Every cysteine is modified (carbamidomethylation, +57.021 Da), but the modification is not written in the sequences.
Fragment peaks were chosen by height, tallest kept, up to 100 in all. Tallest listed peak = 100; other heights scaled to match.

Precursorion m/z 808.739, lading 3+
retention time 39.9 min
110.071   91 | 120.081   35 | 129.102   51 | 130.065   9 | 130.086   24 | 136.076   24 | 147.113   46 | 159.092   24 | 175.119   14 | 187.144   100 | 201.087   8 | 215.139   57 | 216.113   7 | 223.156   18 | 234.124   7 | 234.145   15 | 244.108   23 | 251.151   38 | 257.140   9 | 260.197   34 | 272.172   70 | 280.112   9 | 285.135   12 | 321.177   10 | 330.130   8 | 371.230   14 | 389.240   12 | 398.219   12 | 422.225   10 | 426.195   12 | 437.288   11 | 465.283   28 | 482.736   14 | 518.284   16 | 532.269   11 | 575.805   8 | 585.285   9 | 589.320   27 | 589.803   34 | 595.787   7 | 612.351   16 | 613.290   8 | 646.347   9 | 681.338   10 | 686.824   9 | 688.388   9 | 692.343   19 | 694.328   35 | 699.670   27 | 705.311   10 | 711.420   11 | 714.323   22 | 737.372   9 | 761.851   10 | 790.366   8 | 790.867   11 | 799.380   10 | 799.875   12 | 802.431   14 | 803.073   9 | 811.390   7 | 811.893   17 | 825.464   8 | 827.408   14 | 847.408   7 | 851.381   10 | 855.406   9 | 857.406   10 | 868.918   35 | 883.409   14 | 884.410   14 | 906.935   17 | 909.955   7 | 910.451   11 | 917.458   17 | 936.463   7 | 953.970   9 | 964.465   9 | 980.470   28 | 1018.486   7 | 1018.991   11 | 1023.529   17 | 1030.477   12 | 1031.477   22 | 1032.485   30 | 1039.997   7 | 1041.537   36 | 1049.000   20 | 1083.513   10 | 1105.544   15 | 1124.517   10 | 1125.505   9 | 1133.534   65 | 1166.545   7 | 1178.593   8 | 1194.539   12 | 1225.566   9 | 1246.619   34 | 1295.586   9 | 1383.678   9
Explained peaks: 147.113 (y1 +K); 260.197 (y2 +L); 389.240 (y3 +E); 518.284 (y4 +E); 589.320 (y5 +A); 688.388 (y6 +V); 802.431 (y7 +N); 917.458 (y8 +D); 1032.485 (y9 +D); 1133.534 (y10 +T); 1246.619 (y11 +L); 1383.678 (y12 +H); 692.343 (y12^2); 857.406 (y15^2 +NSE); 906.935 (y16^2 +V); 980.470 (y17^2 +F); 1049.000 (y18^2 +H); 699.670 (y18^3); 1105.544 (y19^2 +L); 215.139 (b2 +TI); 465.283 (b4 +LH); 612.351 (b5 +F); 711.420 (b6 +V); 825.464 (b7 +N); 1041.537 (b9 +SE); 1178.593 (b10 +H); 589.803 (b10^2); 646.347 (b11^2 +L); 811.893 (b14^2 +TDD); 868.918 (b15^2 +N); 953.970 (b17^2 +VA); 1018.486 (b18^2 +E); 129.102 (y1-H2O); 130.086 (y1-NH3); 371.230 (y3-H2O); 1039.997 (y18-H2O^2); 1023.529 (b9-H2O); 187.144 (a2); 437.288 (a4); 803.073 (parent-NH3^3); 201.087 (internal AE); 223.156 (internal LH-CO); 251.151 (internal LH); 257.140 (internal HF-CO); 285.135 (internal HF); 330.130 (internal AEE); 398.219 (internal LHF); 110.071 (imm(H)); 120.081 (imm(F)); 1018.991 (b18^2+i)
Top candidate: TILHFVNSEHLTDDNVAEELK 99%
PTMs: none
Chemical formula: C106H166N28O37
Explained intensity: 65%
Backbone bonds with an ion: 18 of 20
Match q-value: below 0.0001
From protein: CTP synthase (pyrG, A0A0S3UGM5)
Protein positions: 325-345

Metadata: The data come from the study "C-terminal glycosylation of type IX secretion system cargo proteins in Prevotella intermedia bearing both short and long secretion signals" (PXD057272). The origin of the sample is Prevotella intermedia ATCC 25611 = DSM 20706. The sample: strain: ATCC 25611; medium: brain-heart infusion and tryptic soy broth with hemin, vitamin K and cysteine; time: 24 h growth. Digestion of the proteins employed trypsin. Instrument of acquisition: Orbitrap Fusion Lumos.